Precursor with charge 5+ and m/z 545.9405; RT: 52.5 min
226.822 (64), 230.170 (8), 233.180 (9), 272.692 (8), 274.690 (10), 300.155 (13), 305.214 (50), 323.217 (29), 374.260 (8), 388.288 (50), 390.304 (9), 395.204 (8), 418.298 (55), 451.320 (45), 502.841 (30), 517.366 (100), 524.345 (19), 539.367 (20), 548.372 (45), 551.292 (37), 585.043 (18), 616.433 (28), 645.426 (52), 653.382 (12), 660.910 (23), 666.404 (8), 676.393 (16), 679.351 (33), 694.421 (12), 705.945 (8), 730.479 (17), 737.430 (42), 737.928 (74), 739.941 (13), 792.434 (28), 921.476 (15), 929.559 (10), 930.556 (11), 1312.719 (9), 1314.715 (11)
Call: [+304.2071]-LVVNNEK[+304.2071]NEK[+304.2071]PPK[+304.2071] [99%]
PTMs: a TMTpro tag on the N-terminus, a TMTpro tag on K7, a TMTpro tag on K10 and a TMTpro tag on K13 | Molecular formula: C98[13C]28H213N23[15N]8O33 | Monoisotopic mass: 2724.6644 Da | Explained intensity: 50% | Backbone bonds with an ion: 10 of 12 | Source protein: Integral membrane protein (Bd1071, Q6MP01) | Protein positions: 229-241 | Species: Bdellovibrio bacteriovorus | Measured neutral mass: 2724.666 Da
Peak identities:
451.32 → y1
548.37 → y2
274.69 → y2++
645.43 → y3
323.22 → y3++
539.37 → y4++
660.91 → y6++
585.04 → y7+++
418.30 → b1
517.37 → b2
616.43 → b3
730.48 → b4
694.42 → b10+++
390.30 → a1
676.39 → internal NEK[+304.2071]
305.21 → intact tag

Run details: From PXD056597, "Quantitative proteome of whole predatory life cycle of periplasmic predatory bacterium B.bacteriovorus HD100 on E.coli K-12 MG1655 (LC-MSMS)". Sample: Bdellovibrio bacteriovorus HD100. Sample details: strain: HD100 and K-12 MG1655; material: cell pellet; genotype: wild type; medium: Ca/HEPES buffer. Cleaved with trypsin. MS used: Orbitrap Fusion Lumos.